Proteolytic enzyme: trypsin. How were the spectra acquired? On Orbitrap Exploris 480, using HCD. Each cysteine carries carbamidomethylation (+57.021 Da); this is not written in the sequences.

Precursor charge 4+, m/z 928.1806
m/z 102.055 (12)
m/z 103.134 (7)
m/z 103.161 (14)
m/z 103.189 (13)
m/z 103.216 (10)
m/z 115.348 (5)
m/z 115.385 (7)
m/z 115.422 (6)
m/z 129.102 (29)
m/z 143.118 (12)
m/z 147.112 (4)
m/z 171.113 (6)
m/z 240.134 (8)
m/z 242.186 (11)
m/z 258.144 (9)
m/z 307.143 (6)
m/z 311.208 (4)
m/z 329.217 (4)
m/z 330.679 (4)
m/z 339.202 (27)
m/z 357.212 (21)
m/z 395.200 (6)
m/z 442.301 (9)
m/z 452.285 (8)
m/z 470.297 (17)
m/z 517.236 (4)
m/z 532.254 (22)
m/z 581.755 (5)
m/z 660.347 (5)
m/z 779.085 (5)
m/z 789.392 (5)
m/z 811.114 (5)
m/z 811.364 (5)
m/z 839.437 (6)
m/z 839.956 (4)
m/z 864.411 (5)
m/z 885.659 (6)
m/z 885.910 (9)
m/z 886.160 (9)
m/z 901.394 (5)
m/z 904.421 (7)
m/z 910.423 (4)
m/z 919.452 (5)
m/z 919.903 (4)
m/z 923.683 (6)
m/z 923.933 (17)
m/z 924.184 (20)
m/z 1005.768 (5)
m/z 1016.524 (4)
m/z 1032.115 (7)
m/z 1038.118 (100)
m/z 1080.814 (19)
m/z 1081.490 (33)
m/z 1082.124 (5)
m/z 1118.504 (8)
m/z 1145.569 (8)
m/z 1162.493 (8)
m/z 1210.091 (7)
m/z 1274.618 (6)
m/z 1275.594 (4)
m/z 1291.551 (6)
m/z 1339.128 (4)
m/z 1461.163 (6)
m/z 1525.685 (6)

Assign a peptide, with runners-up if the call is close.
GLSVIKPPTDEQQQRPQEEEEEEEDEKPQCK
Match probability: 99%
Alternative assignments: nothing close

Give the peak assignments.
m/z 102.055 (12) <imm(E)>
m/z 103.134 (7) <none>
m/z 103.161 (14) <none>
m/z 103.189 (13) <none>
m/z 103.216 (10) <none>
m/z 115.348 (5) <none>
m/z 115.385 (7) <none>
m/z 115.422 (6) <none>
m/z 129.102 (29) <y1-H2O+>
m/z 143.118 (12) <a2+>
m/z 147.112 (4) <y1+>
m/z 171.113 (6) <b2+>
m/z 240.134 (8) <b3-H2O+>
m/z 242.186 (11) <int(IK)>
m/z 258.144 (9) <b3+>
m/z 307.143 (6) <y2+>
m/z 311.208 (4) <none>
m/z 329.217 (4) <a4+>
m/z 330.679 (4) <y5++>
m/z 339.202 (27) <b4-H2O+>
m/z 357.212 (21) <b4+>
m/z 395.200 (6) <y6++>
m/z 442.301 (9) <a5+>
m/z 452.285 (8) <b5-H2O+>
m/z 470.297 (17) <b5+>
m/z 517.236 (4) <y8++>
m/z 532.254 (22) <y4+>
m/z 581.755 (5) <y9++>
m/z 660.347 (5) <y5+>
m/z 779.085 (5) <none>
m/z 789.392 (5) <y6+>
m/z 811.114 (5) <none>
m/z 811.364 (5) <none>
m/z 839.437 (6) <b15++>
m/z 839.956 (4) <none>
m/z 864.411 (5) <none>
m/z 885.659 (6) <y29++++>
m/z 885.910 (9) <y29++++ isotope>
m/z 886.160 (9) <y29++++ 2nd isotope>
m/z 901.394 (5) <y21+++>
m/z 904.421 (7) <y7+>
m/z 910.423 (4) <none>
m/z 919.452 (5) <none>
m/z 919.903 (4) <none>
m/z 923.683 (6) <prec-H2O++++>
m/z 923.933 (17) <prec-NH3++++>
m/z 924.184 (20) <prec-NH3++++ isotope>
m/z 1005.768 (5) <y24+++>
m/z 1016.524 (4) <b18++>
m/z 1032.115 (7) <none>
m/z 1038.118 (100) <y25+++>
m/z 1080.814 (19) <y26+++>
m/z 1081.490 (33) <none>
m/z 1082.124 (5) <none>
m/z 1118.504 (8) <y27+++>
m/z 1145.569 (8) <b20++>
m/z 1162.493 (8) <y9+>
m/z 1210.091 (7) <b21++>
m/z 1274.618 (6) <b22++>
m/z 1275.594 (4) <none>
m/z 1291.551 (6) <y10+>
m/z 1339.128 (4) <b23++>
m/z 1461.163 (6) <b25++>
m/z 1525.685 (6) <b26++>